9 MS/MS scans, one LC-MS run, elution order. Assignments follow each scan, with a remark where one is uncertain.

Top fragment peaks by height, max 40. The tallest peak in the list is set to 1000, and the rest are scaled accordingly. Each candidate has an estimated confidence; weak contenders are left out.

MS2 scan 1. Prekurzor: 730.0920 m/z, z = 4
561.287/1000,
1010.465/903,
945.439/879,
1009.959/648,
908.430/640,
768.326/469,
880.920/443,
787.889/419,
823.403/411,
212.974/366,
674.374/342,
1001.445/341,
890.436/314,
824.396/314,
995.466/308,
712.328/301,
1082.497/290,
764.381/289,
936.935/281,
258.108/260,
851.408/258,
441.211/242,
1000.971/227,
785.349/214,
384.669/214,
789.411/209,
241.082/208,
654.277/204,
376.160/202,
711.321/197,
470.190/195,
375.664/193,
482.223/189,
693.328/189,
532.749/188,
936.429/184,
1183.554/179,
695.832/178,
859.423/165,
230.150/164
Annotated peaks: 561.287 = y5 | 674.374 = y6 +L | 789.411 = y7 +D | 890.436 = y8 +T | 787.889 = y14²⁺ | 823.403 = y15²⁺ +A | 880.920 = y16²⁺ +D | 945.439 = y17²⁺ +E | 1009.959 = y18²⁺ +E | 785.349 = b7 | 936.429 = y17-H2O²⁺ | 936.935 = y17-NH3²⁺ | 1000.971 = y18-H2O²⁺ | 1001.445 = y18-NH3²⁺ | 654.277 = b6-NH3 | 768.326 = b7-NH3 | 384.669 = b7-NH3²⁺ | 441.211 = b8-NH3²⁺ | 1010.465 = b9-NH3 | 230.150 = int KT | 258.108 = int EQ
Sequences that fit:
1) QKNN[+0.9840]GQNLEEDAGQNEQKTDLPSTEK at M+1 - 70%
2) QKN[+0.9840]NGQNLEEDAGQNEQKTDLPSTEK at M+1 - 15%

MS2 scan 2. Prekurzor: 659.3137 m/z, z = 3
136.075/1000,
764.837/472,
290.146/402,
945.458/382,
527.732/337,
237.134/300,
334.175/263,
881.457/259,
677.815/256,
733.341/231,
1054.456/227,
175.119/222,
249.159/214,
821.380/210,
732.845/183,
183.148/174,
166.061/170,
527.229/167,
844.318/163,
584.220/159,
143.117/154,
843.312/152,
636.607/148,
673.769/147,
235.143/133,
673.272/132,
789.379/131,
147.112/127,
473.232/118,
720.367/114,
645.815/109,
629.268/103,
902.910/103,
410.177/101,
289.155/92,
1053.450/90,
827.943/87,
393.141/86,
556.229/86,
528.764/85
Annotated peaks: 175.119 = y1 +R | 945.458 = y11 | 473.232 = y11²⁺ | 677.815 = y16²⁺ | 764.837 = y17²⁺ +C[+71.0371] | 821.380 = y18²⁺ +L | 902.910 = y19²⁺ +Y | 334.175 = b3 +GLY | 881.457 = y11-CH4SO | 645.815 = y16-CH4SO²⁺ | 732.845 = y17-CH4SO²⁺ | 789.379 = y18-CH4SO²⁺ | 143.117 = a2 | 136.075 = Y immonium | 733.341 = y17-CH4SO²⁺ iso1
Sequences that fit:
1) GLYLC[+71.0371]GSGAHPGGGVM[+15.9949]GAAGR at M+1 - 85%
2) GLYLC[+71.0371]GSGAHP[+15.9949]GGGVMGAAGR at M+1 - 5%

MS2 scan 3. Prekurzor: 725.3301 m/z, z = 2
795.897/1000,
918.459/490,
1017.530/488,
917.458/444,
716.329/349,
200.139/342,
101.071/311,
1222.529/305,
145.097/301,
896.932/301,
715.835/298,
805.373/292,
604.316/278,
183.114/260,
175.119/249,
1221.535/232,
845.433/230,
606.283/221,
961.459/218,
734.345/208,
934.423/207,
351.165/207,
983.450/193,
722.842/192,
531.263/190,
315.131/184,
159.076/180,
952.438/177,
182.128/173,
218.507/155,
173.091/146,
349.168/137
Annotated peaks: 175.119 = y1 +R | 349.168 = y2 +C[+71.0371] | 606.283 = y4 +AW | 734.345 = y5 +Q | 805.373 = y6 +A | 934.423 = y7 +E | 1221.535 = y10 +SAE | 101.071 = a1 | 200.139 = a2 | 715.835 = parent-H2O²⁺ | 716.329 = parent-NH3²⁺ | 1222.529 = y10 iso1
Sequences that fit:
1) QVSAEEAQAWC[+71.0371]R at M+1 - 95%

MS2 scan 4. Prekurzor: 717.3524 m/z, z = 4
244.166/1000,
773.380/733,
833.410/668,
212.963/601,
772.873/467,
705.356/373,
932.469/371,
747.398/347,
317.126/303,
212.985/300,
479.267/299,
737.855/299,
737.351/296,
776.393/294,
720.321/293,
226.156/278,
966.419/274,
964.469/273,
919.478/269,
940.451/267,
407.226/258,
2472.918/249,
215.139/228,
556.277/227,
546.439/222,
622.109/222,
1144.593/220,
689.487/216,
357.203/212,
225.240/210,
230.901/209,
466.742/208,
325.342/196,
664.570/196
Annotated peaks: 244.166 = y2 +PK | 407.226 = y3 +Y | 737.351 = y14²⁺ | 772.873 = y15²⁺ +A | 720.321 = b7 | 833.410 = b8 +L | 932.469 = b9 +V | 466.742 = b9²⁺ | 705.356 = y14-CH4SO²⁺ | 940.451 = b20-H2O²⁺ | 317.126 = int AAC[+71.0371] | 737.855 = y14²⁺ iso1 | 773.380 = y15²⁺ iso1
Sequences that fit:
1) KEGGQYGLVAAC[+71.0371]AAGGQGHAM[+15.9949]IVEAYPK at M+3 - 90%

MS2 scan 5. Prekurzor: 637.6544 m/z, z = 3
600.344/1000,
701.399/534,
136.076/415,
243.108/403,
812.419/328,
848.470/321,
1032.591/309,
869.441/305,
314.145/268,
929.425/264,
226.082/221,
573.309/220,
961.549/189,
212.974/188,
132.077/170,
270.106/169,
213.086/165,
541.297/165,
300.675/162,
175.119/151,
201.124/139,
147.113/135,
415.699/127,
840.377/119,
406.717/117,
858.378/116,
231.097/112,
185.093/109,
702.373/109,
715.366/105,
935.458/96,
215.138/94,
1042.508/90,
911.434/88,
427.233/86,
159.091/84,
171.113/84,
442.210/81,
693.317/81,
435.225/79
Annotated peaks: 175.119 = y1 +R | 600.344 = y5 | 300.675 = y5²⁺ | 715.366 = y6 +N[+0.9840] | 812.419 = y7 +P | 406.717 = y7²⁺ | 869.441 = y8 +G | 435.225 = y8²⁺ | 858.378 = b9 | 929.425 = b10 +A | 1042.508 = b11 +L | 693.317 = b8-H2O | 840.377 = b9-H2O | 270.106 = int GPN[+0.9840]
Sequences that fit:
1) AGGHGPFSFALGPN[+0.9840]PTVQR - 90%

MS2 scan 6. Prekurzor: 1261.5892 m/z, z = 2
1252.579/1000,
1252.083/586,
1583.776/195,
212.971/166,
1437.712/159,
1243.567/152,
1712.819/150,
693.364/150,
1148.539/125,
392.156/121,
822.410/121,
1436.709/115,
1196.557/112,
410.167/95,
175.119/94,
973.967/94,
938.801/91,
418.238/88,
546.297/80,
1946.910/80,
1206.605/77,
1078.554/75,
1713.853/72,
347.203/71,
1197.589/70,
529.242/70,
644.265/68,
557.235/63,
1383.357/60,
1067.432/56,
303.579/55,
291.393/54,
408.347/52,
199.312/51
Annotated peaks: 175.119 = y1 +R | 347.203 = y3 +TA | 418.238 = y4 +A | 546.297 = y5 +Q | 693.364 = y6 +F | 822.410 = y7 +E | 1078.554 = y9 +QK | 1206.605 = y10 +Q | 1436.709 = y12 +TE | 1583.776 = y13 +F | 1712.819 = y14 +E | 1946.910 = y16 +SF | 973.967 = y16²⁺ | 1196.557 = y21²⁺ | 410.167 = b5-H2O | 557.235 = b6-H2O | 644.265 = b7-H2O | 1067.432 = b10-H2O | 1252.083 = parent-H2O²⁺ | 1252.579 = parent-NH3²⁺ | 1437.712 = y12 iso1
Sequences that fit:
1) EPGSGFSFEFTEQQKEFQATAR at M+1 - 99%

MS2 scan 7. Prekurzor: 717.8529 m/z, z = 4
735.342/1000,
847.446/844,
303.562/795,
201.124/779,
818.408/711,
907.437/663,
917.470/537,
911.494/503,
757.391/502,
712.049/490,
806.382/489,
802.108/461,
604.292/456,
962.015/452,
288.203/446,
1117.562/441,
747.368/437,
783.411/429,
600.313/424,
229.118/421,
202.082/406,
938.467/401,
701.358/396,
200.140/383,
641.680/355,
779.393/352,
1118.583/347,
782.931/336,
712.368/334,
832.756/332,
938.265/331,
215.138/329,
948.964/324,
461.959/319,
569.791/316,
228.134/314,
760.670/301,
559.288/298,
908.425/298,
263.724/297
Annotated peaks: 735.342 = y8 | 806.382 = y9 +A | 907.437 = y10 +T | 1117.562 = y12 +PL | 559.288 = y12²⁺ | 600.313 = b5 | 747.368 = b6 +F | 818.408 = b7 +A | 917.470 = b8 +V | 701.358 = y15-NH3²⁺ | 202.082 = int GGS
Sequences that fit:
1) SRQDLFAVDTQMGTVTPLTAGGSGGSWK at M+1 - 75%
2) SRQDLFAVDTQ[+0.9840]MGTVTPLTAGGSGGSWK - 15%

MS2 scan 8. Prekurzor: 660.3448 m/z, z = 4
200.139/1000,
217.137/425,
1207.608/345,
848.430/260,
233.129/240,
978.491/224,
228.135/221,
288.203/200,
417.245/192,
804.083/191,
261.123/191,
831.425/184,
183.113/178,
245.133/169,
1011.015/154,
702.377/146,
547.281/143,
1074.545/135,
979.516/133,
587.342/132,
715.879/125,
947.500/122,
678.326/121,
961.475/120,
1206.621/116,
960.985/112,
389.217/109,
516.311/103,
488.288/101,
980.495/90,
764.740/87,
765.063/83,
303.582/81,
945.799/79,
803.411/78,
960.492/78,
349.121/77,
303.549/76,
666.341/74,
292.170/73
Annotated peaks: 288.203 = y2 +IR | 417.245 = y3 +E | 516.311 = y4 +V | 587.342 = y5 +A | 702.377 = y6 +D | 831.425 = y7 +E | 978.491 = y8 +F | 1206.621 = y10 +EV | 961.475 = y16²⁺ | 1011.015 = y17²⁺ +V | 228.135 = b2 +NL | 715.879 = b12²⁺ | 960.492 = y8-H2O | 200.139 = a2 | 233.129 = int PY-CO | 261.123 = int PY | 389.217 = int PYK | 488.288 = int PYKV
Sequences that fit:
1) NLPYKVTQ[+0.9840]DELKEVFEDAVEIR at M+2 - 60%
2) NLPYKVTQDELKEVFEDAVEIR at M+3 - 20%
3) N[+0.9840]LPYKVTQDELKEVFEDAVEIR at M+2 - 5%

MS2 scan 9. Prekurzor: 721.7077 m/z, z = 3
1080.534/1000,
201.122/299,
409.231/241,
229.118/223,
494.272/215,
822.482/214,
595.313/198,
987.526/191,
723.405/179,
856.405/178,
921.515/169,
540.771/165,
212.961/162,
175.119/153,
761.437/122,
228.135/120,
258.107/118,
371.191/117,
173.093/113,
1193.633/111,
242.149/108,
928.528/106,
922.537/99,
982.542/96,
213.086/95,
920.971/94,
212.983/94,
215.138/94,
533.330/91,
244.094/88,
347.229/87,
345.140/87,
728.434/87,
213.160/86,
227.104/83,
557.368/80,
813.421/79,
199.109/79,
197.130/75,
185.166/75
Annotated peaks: 175.119 = y1 +R | 409.231 = y3 +PH | 595.313 = y4 +W | 1080.534 = y8 | 540.771 = y8²⁺ | 1193.633 = y9 +I | 229.118 = b2 +VE | 856.405 = b8 | 201.122 = a2 | 199.109 = int PT | 242.149 = int LQ | 258.107 = int QE | 371.191 = int LQE
Sequences that fit:
1) VEEAGLQELIPTTWWPHR at M+1 - 90%

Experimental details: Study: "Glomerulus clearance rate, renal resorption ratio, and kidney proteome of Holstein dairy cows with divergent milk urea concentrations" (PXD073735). The material is from Bos taurus. The sample: strain: German Holstein; material: kidney cortex and medulla; medium: total mixed ration, 15% crude protein. Digestion was done with trypsin. Acquired on Q Exactive HF.